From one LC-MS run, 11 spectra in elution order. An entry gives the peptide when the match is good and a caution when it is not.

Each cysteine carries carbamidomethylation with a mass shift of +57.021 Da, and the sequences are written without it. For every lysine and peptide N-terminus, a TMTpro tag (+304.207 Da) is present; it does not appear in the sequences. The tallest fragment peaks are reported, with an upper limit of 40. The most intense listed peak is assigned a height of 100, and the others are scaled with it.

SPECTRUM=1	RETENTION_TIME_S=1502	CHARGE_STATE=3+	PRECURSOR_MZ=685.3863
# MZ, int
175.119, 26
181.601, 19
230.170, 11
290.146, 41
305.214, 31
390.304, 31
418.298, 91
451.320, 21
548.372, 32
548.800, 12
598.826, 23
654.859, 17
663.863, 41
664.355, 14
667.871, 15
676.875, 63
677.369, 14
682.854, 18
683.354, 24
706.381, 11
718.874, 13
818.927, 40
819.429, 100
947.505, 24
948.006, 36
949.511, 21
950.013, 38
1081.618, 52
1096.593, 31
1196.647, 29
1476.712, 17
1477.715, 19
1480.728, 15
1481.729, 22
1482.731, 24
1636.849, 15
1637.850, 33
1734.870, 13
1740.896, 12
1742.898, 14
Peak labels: 305.214 tag ion; 390.304 a1; 418.298 b1; 451.320 y1; 548.372 y2; 548.800 y8^2; 677.369 y11^2; 818.927 y14^2; 1096.593 y8; 1636.849 y14
Best match: IPEGSAVPATDAAPK with a sodium ion in place of a proton (+21.982 Da) (unlocalised), probability 40%

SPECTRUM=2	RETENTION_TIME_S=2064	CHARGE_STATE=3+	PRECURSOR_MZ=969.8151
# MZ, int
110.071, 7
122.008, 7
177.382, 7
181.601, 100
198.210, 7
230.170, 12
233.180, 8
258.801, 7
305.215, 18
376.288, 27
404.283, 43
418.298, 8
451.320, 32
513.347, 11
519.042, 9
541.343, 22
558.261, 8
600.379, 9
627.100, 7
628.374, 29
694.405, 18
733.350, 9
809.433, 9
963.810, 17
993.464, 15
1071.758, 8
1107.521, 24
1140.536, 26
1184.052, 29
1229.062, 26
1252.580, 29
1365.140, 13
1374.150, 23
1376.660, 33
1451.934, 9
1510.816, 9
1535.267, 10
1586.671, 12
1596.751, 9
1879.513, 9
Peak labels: 110.071 imm. H; 305.215 tag ion; 376.288 a1; 404.283 b1; 451.320 y1; 513.347 a2; 541.343 b2; 600.379 a3; 628.374 b3; 694.405 y3; 809.433 y4; 963.810 precursor-H2O^3; 993.464 b15^2; 1107.521 b17^2; 1140.536 y17^2; 1184.052 y18^2; 1229.062 b19^2; 1252.580 y19^2; 1596.751 y10
Best match: VHSPSGALEECYVTEIDQDK plus a sodium ion in place of a proton (+21.982 Da), site not determined, probability 40%

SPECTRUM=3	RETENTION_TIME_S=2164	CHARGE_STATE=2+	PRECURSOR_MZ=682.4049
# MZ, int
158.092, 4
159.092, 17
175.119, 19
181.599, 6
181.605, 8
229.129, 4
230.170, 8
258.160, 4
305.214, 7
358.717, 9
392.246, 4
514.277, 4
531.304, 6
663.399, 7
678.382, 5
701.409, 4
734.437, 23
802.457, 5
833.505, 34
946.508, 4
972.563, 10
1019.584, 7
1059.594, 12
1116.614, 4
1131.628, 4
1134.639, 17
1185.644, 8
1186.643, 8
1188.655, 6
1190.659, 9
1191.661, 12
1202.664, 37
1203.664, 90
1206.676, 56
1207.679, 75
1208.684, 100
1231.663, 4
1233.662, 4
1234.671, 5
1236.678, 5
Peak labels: 158.092 y1-NH3; 159.092 imm. W; 175.119 y1; 229.129 y2-NH3; 305.214 tag ion; 392.246 b1; 514.277 y4-NH3; 531.304 y4; 663.399 b4; 701.409 y6; 734.437 b5; 802.457 y7; 833.505 b6; 972.563 y9; 1019.584 b7
Best match: SGLTAVWVAR, probability 99%
Mods: only the fixed ones; Molecular formula: C56[13C]7H103N15[15N]2O16; Calculated mass: 1362.7944 Da; Precursor mass error: +0.6 ppm; Explained intensity: 24%; Taxon: Mus musculus; Order not fixed by the main ion series: G2-L3, V8-A9

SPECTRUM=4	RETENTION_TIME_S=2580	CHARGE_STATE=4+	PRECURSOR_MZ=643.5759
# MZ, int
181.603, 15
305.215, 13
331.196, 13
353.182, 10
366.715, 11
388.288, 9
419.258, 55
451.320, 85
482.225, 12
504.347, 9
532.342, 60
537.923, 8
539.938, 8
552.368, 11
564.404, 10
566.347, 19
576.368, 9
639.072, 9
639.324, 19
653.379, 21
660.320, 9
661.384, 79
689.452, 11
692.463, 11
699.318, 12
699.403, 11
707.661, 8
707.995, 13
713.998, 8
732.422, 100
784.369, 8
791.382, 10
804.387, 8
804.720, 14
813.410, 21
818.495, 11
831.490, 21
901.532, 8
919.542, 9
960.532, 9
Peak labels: none
Best match: none found

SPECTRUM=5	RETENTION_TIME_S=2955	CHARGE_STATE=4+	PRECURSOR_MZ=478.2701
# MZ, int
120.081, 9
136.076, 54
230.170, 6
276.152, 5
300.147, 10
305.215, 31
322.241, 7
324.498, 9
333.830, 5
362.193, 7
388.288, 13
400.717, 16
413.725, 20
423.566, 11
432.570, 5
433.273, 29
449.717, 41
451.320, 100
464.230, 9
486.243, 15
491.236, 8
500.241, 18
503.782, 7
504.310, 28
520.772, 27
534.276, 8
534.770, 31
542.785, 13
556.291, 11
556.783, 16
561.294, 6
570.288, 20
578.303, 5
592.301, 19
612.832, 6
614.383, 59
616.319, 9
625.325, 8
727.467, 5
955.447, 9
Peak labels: 136.076 imm. Y; 305.215 tag ion; 433.273 b1; 451.320 y1; 504.310 b2; 614.383 y2; 727.467 y3
Best match: QALQDTLALYK with a calcium ion in place of two protons (+37.947 Da) (unlocalised), probability 90%
Taxon: Mus musculus

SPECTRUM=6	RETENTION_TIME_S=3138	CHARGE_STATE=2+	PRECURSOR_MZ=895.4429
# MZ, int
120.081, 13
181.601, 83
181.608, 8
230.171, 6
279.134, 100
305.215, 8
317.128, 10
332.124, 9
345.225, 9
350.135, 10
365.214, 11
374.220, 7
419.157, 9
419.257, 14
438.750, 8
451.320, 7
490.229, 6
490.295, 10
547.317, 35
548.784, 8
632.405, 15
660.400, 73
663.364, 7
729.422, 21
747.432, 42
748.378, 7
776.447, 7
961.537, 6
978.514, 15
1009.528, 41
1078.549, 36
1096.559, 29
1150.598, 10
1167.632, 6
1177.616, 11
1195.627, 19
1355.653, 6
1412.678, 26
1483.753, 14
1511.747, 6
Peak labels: 120.081 imm. F; 279.134 y2; 305.215 tag ion; 317.128 internal VCG; 332.124 internal SFD-H2O; 350.135 internal SFD; 419.257 b1; 490.295 b2; 547.317 b3; 632.405 a4; 660.400 b4; 729.422 b5-H2O; 747.432 b5; 1009.528 b7; 1078.549 b8-H2O; 1096.559 b8; 1167.632 a9; 1177.616 b9-H2O; 1195.627 b9; 1355.653 b10; 1412.678 b11; 1483.753 a12; 1511.747 b12
Best match: NAGISFDSVCGVPY, probability 99%
Mods: only the fixed ones; Molecular formula: C73[13C]7H121N17[15N]2O25S; Calculated mass: 1788.8677 Da; Precursor mass error: +2.0 ppm; Explained intensity: 72%; Taxon: Mus musculus; Order not fixed by the main ion series: F6-D7, P13-Y14

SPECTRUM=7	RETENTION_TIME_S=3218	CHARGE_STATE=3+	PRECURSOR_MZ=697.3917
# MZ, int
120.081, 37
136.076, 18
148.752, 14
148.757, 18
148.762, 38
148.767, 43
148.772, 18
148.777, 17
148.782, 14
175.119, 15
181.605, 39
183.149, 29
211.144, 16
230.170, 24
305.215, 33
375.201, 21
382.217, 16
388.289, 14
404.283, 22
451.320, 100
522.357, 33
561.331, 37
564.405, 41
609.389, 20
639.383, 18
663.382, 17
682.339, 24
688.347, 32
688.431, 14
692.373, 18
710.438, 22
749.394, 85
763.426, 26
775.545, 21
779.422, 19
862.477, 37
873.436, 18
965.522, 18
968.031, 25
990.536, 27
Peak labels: 120.081 imm. F; 175.119 y1; 305.215 tag ion; 763.426 b4; 873.436 y8
Best match: TTQQIVLQGPGPWGFR picked at isotope +1, probability 50%; else VNPKSYGTWHHR, probability 5%
The fragments do not clearly separate these candidates.

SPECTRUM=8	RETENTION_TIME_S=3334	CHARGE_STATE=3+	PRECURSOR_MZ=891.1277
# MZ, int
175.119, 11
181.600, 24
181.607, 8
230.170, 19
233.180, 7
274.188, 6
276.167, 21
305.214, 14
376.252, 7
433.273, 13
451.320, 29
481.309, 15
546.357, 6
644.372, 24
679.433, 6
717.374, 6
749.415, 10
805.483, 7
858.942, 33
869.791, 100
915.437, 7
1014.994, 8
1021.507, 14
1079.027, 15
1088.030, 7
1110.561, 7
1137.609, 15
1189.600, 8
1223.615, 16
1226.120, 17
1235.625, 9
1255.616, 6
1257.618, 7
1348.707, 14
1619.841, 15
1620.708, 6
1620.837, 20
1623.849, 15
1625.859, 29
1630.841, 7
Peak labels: 305.214 tag ion; 451.320 y1; 679.433 y3; 749.415 b4-CH4SO; 869.791 precursor-CH4SO^3; 1110.561 y17^2; 1223.615 b8-H2O; 1630.841 y12
Best match: M(+15.99)FVDEVVTGQECGVVLDK, carrying a sodium ion in place of a proton (+21.982 Da) at an undetermined site, probability 35%

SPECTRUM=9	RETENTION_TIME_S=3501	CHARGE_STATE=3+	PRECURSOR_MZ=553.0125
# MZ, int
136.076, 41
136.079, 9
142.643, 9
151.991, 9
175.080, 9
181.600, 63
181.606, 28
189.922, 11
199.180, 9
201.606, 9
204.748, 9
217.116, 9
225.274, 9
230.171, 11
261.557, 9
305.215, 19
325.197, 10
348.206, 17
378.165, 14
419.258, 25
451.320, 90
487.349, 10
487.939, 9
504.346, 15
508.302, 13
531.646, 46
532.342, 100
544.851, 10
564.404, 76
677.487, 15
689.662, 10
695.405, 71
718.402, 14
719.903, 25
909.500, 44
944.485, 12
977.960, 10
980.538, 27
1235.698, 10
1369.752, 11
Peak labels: 136.076 imm. Y; 305.215 tag ion; 378.165 internal YVD; 419.258 b1; 451.320 y1; 504.346 a2; 532.342 b2; 564.404 y2; 677.487 y3; 695.405 b3; 909.500 b5; 980.538 b6
Best match: NIYVDALLK, probability 99%
Mods: only the fixed ones; Molecular formula: C65[13C]14H131N13[15N]4O20; Calculated mass: 1656.0107 Da; Precursor mass error: +3.0 ppm; Explained intensity: 57%; Taxon: Mus musculus; Order not fixed by the main ion series: V4-D5

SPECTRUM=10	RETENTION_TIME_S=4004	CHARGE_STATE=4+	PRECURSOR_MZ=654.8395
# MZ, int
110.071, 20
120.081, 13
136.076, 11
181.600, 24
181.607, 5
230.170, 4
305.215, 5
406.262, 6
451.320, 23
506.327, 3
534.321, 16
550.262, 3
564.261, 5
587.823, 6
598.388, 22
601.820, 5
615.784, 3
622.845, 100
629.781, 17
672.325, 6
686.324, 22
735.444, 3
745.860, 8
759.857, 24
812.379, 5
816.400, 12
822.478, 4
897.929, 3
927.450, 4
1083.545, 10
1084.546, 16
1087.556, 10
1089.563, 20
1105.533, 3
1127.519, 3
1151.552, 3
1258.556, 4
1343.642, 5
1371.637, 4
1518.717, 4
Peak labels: 110.071 imm. H; 120.081 imm. F; 136.076 imm. Y; 305.215 tag ion; 406.262 b1; 451.320 y1; 506.327 a2; 534.321 b2; 598.388 y2; 735.444 y3; 822.478 y4; 1127.519 b7; 1258.556 b8; 1343.642 a9; 1371.637 b9; 1518.717 b10
Best match: TQPTDEEMLFIYSHFK with a sodium ion in place of a proton (+21.982 Da); the site is not settled, probability 90%
Taxon: Mus musculus

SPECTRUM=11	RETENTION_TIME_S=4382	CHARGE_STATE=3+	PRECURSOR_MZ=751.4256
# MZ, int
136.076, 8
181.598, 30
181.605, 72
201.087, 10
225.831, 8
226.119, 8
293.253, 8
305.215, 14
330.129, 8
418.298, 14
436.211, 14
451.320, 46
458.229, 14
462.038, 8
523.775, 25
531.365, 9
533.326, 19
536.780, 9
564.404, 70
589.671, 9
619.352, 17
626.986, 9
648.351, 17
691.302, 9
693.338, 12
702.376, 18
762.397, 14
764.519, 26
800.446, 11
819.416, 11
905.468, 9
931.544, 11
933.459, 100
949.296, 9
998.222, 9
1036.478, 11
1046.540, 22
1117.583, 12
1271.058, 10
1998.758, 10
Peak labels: 201.087 internal AE; 305.215 tag ion; 330.129 internal AEE; 418.298 b1; 451.320 y1; 533.326 b2; 564.404 y2; 648.351 b3; 762.397 b4; 764.519 y4; 819.416 b5; 905.468 a6; 933.459 b6; 1046.540 b7; 1117.583 b8
Best match: LDDNGNIAEELSILK, probability 99%
Mods: only the fixed ones; Molecular formula: C86[13C]14H168N20[15N]4O33; Calculated mass: 2251.2557 Da; Precursor mass error: -0.3 ppm; Explained intensity: 52%; Taxon: Mus musculus; Order not fixed by the main ion series: E9-L11, S12-I13

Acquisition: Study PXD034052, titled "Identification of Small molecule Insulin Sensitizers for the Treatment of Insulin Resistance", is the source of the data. Sample origin: Mus musculus. Sample details: multiplex: pooled TMTpro-16plex channels of mixed experimental conditions. Digestion: trypsin. For these measurements the instrument was Orbitrap Eclipse and fragmentation was done by HCD.